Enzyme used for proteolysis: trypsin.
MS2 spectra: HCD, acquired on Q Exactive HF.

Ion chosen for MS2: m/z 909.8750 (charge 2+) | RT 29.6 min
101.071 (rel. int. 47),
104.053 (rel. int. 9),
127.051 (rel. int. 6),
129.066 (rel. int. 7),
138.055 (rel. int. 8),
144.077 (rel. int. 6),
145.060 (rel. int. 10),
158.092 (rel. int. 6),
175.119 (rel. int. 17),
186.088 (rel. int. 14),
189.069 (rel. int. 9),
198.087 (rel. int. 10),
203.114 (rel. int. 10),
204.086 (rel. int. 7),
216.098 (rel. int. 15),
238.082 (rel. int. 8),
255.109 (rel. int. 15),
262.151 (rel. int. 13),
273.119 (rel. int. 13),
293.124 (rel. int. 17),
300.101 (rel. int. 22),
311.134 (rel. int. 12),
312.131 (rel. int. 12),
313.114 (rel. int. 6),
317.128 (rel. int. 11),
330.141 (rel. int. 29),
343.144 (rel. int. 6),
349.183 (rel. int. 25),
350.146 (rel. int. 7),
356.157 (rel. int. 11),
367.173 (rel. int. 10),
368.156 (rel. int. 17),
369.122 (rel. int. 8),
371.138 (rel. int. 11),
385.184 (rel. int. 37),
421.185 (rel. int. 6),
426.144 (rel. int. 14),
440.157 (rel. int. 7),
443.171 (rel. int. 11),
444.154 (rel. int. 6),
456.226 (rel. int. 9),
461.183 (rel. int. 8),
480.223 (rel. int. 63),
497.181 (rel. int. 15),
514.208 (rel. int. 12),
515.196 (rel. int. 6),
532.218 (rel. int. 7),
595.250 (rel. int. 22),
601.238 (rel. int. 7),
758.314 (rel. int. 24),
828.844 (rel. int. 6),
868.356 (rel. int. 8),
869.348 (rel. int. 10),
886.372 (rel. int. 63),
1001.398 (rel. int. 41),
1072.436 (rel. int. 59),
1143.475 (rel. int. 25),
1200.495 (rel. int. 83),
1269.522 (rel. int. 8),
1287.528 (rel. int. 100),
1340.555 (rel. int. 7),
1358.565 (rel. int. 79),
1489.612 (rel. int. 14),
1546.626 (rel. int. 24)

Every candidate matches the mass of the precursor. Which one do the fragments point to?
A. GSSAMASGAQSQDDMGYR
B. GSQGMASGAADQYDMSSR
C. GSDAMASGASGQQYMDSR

Option: B; peptide: GSQGMASGAADQYDMSSR. Matching the b and y ions to the spectrum gives 2 for A, 20 for B and 3 for C.

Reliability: confident
Peak annotations: 101.071 -> Imm-Q, 104.053 -> Imm-M, 127.051 -> b2-H2O, 129.066 -> internal GA, 145.060 -> b2, 158.092 -> y1-NH3, 175.119 -> y1, 186.088 -> internal QG, 189.069 -> internal GM, 198.087 -> internal SQ-H2O, 216.098 -> internal SQ, 255.109 -> b3-H2O, 262.151 -> y2, 273.119 -> b3, 312.131 -> b4-H2O, 313.114 -> b4-NH3, 317.128 -> internal QGM, 330.141 -> b4, 349.183 -> y3, 443.171 -> b5-H2O, 444.154 -> b5-NH3, 461.183 -> b5, 480.223 -> y4, 514.208 -> b6-H2O, 515.196 -> b6-NH3, 532.218 -> b6, 595.250 -> y5, 601.238 -> b7-H2O, 758.314 -> y6, 828.844 -> y16-H2O^2, 868.356 -> y7-H2O, 869.348 -> y7-NH3, 886.372 -> y7, 1001.398 -> y8, 1072.436 -> y9, 1143.475 -> y10, 1200.495 -> y11, 1269.522 -> y12-H2O, 1287.528 -> y12, 1340.555 -> y13-H2O, 1358.565 -> y13, 1489.612 -> y14, 1546.626 -> y15